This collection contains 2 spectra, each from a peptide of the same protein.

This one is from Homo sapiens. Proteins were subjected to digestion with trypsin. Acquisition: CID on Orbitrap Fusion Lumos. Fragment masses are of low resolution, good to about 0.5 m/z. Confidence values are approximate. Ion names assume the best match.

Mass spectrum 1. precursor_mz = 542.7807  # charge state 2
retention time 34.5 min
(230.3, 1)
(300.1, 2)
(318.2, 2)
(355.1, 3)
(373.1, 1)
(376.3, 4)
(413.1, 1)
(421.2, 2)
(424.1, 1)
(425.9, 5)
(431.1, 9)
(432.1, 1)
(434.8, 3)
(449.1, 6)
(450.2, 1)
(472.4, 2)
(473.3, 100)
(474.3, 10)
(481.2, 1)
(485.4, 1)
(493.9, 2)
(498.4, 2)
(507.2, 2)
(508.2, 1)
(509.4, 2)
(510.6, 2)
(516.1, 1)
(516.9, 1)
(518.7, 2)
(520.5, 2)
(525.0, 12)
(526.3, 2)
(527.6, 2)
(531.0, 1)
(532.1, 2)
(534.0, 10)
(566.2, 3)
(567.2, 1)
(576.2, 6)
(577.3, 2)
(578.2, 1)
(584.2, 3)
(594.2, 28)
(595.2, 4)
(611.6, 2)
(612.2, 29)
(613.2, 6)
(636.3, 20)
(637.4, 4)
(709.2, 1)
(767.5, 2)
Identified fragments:
m/z 376.3: y1 +K(+229.16)
m/z 473.3: y2 +P
m/z 636.3: y3 +Y
m/z 767.5: y4 +M
m/z 434.8: y5++ +T
m/z 449.1: b4
m/z 612.2: b5 +Y
m/z 431.1: b4-H2O
m/z 594.2: b5-H2O
m/z 421.2: a4
m/z 534.0: precursor-H2O++
m/z 432.1: b4-H2O iso1
m/z 450.2: b4 iso1
m/z 474.3: y2 iso1
m/z 595.2: b5-H2O iso1
m/z 613.2: b5 iso1
m/z 637.4: y3 iso1
Best hit: ESTMYPK(+229.16) (prob. 0.99)

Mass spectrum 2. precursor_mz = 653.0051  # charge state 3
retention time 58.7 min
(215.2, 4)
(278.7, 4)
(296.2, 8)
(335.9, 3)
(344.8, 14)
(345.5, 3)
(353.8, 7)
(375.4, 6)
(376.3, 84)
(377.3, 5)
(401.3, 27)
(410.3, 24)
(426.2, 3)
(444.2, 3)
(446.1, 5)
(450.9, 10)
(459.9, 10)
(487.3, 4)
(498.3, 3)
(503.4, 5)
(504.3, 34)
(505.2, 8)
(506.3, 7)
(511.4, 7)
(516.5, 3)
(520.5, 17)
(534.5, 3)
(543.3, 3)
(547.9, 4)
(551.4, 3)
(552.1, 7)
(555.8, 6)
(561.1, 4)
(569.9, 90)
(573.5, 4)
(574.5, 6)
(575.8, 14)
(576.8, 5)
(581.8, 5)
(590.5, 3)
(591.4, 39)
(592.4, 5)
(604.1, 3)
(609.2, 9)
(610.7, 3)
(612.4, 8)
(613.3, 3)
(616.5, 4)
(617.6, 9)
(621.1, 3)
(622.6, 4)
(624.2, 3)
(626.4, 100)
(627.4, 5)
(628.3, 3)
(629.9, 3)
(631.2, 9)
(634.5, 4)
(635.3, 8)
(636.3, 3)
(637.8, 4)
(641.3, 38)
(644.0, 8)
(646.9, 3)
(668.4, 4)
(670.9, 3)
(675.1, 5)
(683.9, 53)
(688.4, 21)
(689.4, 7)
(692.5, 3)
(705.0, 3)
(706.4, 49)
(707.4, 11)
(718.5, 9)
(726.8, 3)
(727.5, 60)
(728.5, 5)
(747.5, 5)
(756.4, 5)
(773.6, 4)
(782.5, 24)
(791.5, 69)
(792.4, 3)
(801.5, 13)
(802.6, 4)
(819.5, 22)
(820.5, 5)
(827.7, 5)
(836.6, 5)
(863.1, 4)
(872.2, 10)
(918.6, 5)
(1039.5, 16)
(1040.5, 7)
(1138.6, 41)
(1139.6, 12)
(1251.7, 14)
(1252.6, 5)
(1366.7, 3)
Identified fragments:
m/z 376.3: y1 +K(+229.16)
m/z 504.3: y2 +Q
m/z 591.4: y3 +S
m/z 706.4: y4 +D
m/z 819.5: y5 +L
m/z 410.3: y5++
m/z 918.6: y6 +V
m/z 459.9: y6++
m/z 635.3: y9++ +HTL
m/z 692.5: y10++ +N
m/z 756.4: y12++ +GA
m/z 836.6: y13++ +C(+57.02)
m/z 872.2: y14++ +A
m/z 215.2: b2 +DV
m/z 446.1: b4 +AC(+57.02)
m/z 1039.5: b10
m/z 520.5: b10++
m/z 1138.6: b11 +V
m/z 569.9: b11++
m/z 626.4: b12++ +L
m/z 1366.7: b13 +D
m/z 683.9: b13++
m/z 727.5: b14++ +S
m/z 791.5: b15++ +Q
m/z 801.5: y5-H2O
m/z 617.6: b12-H2O++
m/z 718.5: b14-H2O++
m/z 782.5: b15-H2O++
m/z 344.8: b7++ or y4-H2O++
m/z 688.4: b7 or y4-H2O
m/z 1251.7: b12 or y9-H2O
m/z 377.3: y1 iso1
m/z 505.2: y2 iso1
m/z 592.4: y3 iso1
m/z 707.4: y4 iso1
m/z 820.5: y5 iso1
m/z 1040.5: b10 iso1
m/z 1139.6: b11 iso1
Best hit: DVAC(+57.02)GANHTLVLDSQK(+229.16) (prob. 0.99)

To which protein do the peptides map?
Protein RCC2 (RCC2, Q9P258).

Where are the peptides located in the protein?
DVACGANHTLVLDSQK (334-349), ESTMYPK (416-422).

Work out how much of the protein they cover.
4% of the sequence (23 out of 522 residues).